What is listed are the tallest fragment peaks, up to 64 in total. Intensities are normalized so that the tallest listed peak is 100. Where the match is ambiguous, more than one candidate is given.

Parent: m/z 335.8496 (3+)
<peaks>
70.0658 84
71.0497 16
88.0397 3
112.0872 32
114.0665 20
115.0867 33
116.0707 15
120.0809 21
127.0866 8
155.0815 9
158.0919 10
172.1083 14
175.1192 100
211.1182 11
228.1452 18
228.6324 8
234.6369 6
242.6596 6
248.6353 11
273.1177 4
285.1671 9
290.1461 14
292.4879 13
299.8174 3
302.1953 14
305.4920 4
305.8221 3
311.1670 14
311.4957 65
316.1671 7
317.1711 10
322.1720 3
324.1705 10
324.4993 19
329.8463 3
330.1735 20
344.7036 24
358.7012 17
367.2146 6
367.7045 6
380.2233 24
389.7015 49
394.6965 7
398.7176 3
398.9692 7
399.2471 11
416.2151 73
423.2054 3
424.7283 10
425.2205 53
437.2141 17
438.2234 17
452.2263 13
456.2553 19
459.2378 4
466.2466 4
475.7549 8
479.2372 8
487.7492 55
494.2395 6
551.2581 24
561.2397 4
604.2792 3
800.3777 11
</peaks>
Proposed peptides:
1. GR(me)GR(me)GGFDR (90%)
Mods: methylation on R2 and methylation on R4 | Formula: C41H68N18O12 | Monoisotopic mass: 1004.5264 Da | Precursor mass error: +0.6 ppm | Explained intensity: 39% | Bonds covered: 7 of 8 | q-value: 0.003 | Protein: RNA-binding protein EWS (EWSR1, Q01844) | Protein positions: 301-309 | Protein's organism: Homo sapiens | Precursor neutral mass: 1004.527 Da | Residues the ladder does not order: G1-R2
Assignments: 88.0397 -> imm D; 112.0872 -> imm R-NH3; 120.0809 -> imm F; 158.0919 -> y1-NH3; 175.1192 -> y1; 211.1182 -> b2-NH3; 228.1452 -> b2; 273.1177 -> y2-NH3; 285.1671 -> b3; 290.1461 -> y2; 329.8463 -> parent-H2O^3; 330.1735 -> parent-NH3^3; 358.7012 -> b7^2; 389.7015 -> y7^2; 416.2151 -> b8^2; 437.2141 -> y3; 466.2466 -> y8-NH3^2; 494.2395 -> y4; 551.2581 -> y5

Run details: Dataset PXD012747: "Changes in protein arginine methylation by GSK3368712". The sample analysed here came from Homo sapiens. The protease used was trypsin. Fragmentation by HCD.